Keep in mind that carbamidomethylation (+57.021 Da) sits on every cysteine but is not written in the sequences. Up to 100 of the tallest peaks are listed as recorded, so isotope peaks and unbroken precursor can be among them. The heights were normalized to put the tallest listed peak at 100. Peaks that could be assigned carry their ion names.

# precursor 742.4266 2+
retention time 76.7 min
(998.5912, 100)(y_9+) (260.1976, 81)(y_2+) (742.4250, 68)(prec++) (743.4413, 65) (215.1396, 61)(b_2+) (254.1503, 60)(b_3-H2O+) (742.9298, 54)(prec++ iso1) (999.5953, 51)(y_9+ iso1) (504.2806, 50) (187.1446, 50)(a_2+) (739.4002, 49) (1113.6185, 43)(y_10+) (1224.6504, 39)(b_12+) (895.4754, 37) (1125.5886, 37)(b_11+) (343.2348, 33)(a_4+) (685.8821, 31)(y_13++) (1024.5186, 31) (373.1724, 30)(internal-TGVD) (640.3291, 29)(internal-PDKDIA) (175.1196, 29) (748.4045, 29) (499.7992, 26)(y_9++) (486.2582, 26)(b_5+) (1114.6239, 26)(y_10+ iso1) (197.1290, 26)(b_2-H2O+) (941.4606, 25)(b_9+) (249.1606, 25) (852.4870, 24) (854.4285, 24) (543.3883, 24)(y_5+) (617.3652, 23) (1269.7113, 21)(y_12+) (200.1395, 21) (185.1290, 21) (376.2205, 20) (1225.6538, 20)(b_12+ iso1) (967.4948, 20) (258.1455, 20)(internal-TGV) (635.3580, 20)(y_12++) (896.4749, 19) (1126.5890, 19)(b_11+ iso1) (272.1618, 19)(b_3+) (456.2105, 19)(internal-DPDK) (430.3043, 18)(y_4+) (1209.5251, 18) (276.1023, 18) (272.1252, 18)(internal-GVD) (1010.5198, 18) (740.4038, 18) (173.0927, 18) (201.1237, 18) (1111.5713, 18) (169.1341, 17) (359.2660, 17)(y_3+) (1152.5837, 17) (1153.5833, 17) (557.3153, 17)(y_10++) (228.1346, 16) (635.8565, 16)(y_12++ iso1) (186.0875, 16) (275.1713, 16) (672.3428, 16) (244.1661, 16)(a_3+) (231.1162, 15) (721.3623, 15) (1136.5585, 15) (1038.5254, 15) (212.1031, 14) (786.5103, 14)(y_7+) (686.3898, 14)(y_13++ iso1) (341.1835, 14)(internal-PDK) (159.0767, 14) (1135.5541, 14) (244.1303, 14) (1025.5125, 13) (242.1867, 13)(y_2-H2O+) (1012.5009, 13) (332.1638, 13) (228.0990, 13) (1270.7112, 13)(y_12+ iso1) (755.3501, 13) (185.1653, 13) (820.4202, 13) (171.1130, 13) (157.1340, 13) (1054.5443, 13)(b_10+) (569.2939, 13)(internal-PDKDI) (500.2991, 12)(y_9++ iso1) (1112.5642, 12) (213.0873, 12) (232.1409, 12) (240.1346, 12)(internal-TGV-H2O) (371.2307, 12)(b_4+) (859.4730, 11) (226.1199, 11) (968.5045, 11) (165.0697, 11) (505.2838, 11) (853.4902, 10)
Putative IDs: {"LTGVDPDKDIAVLK": "confident"}
Modified residues: none | Elemental formula: C66H114N16O22 | Precursor error: +6.3 ppm | Share of listed intensity explained: 55% | Bond coverage: 10 of 13 | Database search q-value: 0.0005 | Observed mass: 1482.839 Da

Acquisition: enzyme=trypsin. Measured on Q Exactive.